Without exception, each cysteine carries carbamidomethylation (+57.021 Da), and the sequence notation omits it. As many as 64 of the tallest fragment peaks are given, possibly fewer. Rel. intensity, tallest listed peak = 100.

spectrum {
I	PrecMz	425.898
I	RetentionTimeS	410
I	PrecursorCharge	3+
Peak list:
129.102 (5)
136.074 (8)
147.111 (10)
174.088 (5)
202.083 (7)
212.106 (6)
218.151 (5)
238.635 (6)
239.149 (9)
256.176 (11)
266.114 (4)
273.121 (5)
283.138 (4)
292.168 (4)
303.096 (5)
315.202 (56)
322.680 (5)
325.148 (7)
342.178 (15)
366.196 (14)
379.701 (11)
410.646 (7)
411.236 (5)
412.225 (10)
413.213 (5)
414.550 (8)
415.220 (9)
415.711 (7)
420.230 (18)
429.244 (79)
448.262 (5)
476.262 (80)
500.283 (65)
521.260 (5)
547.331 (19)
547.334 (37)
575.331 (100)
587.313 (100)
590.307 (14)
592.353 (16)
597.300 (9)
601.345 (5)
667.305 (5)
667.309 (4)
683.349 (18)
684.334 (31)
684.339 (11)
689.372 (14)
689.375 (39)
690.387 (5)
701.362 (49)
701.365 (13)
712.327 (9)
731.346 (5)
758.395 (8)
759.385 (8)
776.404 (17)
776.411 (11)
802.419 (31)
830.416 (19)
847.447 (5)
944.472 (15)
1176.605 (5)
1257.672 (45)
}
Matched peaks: y1-18 (129.102), immonium Y (136.074), y1 (147.111), internal NS-28 (174.088), internal NS (202.083), y2 (218.151), b4^2+ (238.635), b2-17 (239.149), b2 (256.176), internal NSA (273.121), internal ANP (283.138), y3 (315.202), y7-18^2+ (342.178), b7-18^2+ (379.701), y4-18 (411.236), y4-17 (412.225), b8-18^2+ (415.220), b8-17^2+ (415.711), p-17^3+ (420.230), y4 (429.244), b4 (476.262), y5 (500.283), b10-17^2+ (521.260), a5 (547.334), b5 (575.331), y6 (587.313), y7-18 (683.349), y7-17 (684.334), b6 (689.372), y7 (701.362), b7-18 (758.395), b7-17 (759.385), b7 (776.404), b8-17 (830.416), b8 (847.447), b9-17 (944.472), y11 (1176.605)
Candidate sequences:
1) VRYGVNSANPAK: 99%
Mods: none | Theoretical neutral mass: 1274.6731 Da | Share of listed intensity explained: 73% | Bond coverage: 10 of 11 | Stretches of unproven order: Y3-G4

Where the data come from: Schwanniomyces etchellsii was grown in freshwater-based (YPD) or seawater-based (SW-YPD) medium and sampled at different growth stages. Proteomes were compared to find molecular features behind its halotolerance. Proteins were cut into peptides with trypsin. The instrument in this experiment was TripleTOF 6600+.